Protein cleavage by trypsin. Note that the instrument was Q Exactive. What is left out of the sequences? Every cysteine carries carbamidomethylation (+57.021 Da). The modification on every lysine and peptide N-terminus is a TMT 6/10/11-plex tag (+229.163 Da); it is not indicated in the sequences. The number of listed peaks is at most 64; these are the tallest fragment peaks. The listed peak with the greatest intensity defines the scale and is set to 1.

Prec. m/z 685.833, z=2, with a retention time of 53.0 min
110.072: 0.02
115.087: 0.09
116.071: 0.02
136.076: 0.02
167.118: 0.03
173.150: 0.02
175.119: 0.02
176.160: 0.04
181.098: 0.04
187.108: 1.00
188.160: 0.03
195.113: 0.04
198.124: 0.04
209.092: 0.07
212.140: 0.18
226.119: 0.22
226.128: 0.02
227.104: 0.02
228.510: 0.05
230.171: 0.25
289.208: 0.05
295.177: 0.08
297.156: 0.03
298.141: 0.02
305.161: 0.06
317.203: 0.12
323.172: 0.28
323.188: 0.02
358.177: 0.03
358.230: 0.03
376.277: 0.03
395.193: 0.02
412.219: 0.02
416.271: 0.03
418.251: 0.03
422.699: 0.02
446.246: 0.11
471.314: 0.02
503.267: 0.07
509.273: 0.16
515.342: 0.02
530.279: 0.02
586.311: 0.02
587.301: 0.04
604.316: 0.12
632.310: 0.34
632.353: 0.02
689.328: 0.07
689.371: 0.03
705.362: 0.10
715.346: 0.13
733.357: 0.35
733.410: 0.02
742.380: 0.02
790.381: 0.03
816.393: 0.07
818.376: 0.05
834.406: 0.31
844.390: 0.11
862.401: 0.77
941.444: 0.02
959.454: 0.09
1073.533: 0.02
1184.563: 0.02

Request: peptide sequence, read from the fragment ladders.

Taking the precursor at m/z 685.833 with its charge of 2+, we get a neutral mass of 1369.651 Da.

y series, read from the C-terminus, starting from water plus a proton (19.018):
y2 187.108: +168.090 = perhaps A + P (order unknown)
y4 412.219: +225.111 = perhaps P + Q (order unknown)
y5 509.273: +97.054 = P
Last y ion to whole peptide (MH+): 861.39 = residues not identified by this step

We read the b series from the N-terminus, starting from a proton (1.007):
b1 317.203: +316.196 = S with the terminal +229.16
b2 446.246: +129.043 = E
b3 503.267: +57.021 = G
b4 632.310: +129.043 = E
b5 733.357: +101.047 = T
b6 862.401: +129.044 = E
b7 959.454: +97.053 = P
b9 1184.563: +225.109 = perhaps P + Q (order unknown)
Last b ion to MH+ minus water: 168.09 = perhaps A + P (order unknown)

Partial sequence: SEGETEP(225.109 Da)(168.090 Da).

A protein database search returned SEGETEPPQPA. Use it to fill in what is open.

225.109 = PQ (calculated 225.111)
168.090 = PA (calculated 168.090)
The peptide's calculated mass is 1369.656 Da.

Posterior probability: 0.99
Ion assignments: y2 187.11, y4 412.22, y5 509.27, b1 317.20, b2 446.25, b3 503.27, b4 632.31, b5 733.36, b6 862.40, b7 959.45, b9 1184.56, y3-H2O 297.16, y3-NH3 298.14, y4-NH3 395.19, b5-H2O 715.35, b6-H2O 844.39, b7-H2O 941.44, a1 289.21, a2 418.25, a4 604.32, a5 705.36, a6 834.41, int. PP-CO 167.12, int. PP 195.11, int. PQ-CO 198.12, int. EP-H2O 209.09, int. PQ 226.12, int. EP 227.10, int. PPQ 323.17, cleaved tag 230.17